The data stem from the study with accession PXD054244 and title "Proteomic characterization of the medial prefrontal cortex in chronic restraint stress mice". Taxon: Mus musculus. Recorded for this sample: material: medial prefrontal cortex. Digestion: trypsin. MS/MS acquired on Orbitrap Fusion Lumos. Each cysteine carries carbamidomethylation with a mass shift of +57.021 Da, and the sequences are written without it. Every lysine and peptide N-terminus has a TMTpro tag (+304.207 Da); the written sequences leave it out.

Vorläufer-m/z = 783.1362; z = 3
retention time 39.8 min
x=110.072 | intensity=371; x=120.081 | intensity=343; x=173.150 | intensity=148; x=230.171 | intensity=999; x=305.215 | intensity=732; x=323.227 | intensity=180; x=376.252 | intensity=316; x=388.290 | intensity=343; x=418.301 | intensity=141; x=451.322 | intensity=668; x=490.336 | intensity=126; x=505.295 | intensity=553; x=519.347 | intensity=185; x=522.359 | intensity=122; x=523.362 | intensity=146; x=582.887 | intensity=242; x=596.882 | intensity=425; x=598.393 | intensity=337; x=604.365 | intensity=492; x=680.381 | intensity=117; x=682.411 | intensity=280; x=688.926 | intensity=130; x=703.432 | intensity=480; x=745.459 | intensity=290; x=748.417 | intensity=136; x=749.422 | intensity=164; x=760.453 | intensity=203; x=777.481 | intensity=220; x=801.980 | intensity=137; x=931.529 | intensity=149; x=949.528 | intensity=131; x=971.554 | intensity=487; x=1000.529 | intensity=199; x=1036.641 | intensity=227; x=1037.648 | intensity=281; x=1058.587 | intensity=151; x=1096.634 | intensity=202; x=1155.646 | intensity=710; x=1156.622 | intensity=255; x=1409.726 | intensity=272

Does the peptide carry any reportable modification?
No, none.

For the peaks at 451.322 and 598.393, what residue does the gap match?
Spacing 147.071 -> phenylalanine (F), residue mass 147.068.

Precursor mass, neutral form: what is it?
The neutral mass is 2346.387 Da, from (m/z − 1.00728) × 3.

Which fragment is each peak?
451.322 is y1 +K, 598.393 is y2 +F, 745.459 is y3 +F, 971.554 is y5 +PE, 1058.587 is y6 +S, 1155.646 is y7 +P, 376.252 is b1 +A, 505.295 is b2 +E, 604.365 is b3 +V, 703.432 is b4 +V, 760.453 is b5 +G, 596.882 is b6²⁺ +K, 688.926 is b8²⁺ +PS, 801.980 is b10²⁺ +PE, 490.336 is internal GK, 120.081 is Imm-F, 305.215 is tag ion

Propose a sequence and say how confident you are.
AEVVGKPSPEFFK
Confidence: 0.99
Not ruled out: -

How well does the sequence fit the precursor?
The calculated m/z comes out at 783.1329, for an error of +4.2 ppm.

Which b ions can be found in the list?
b1, b2, b3, b4, b5, b6, b8 and b10.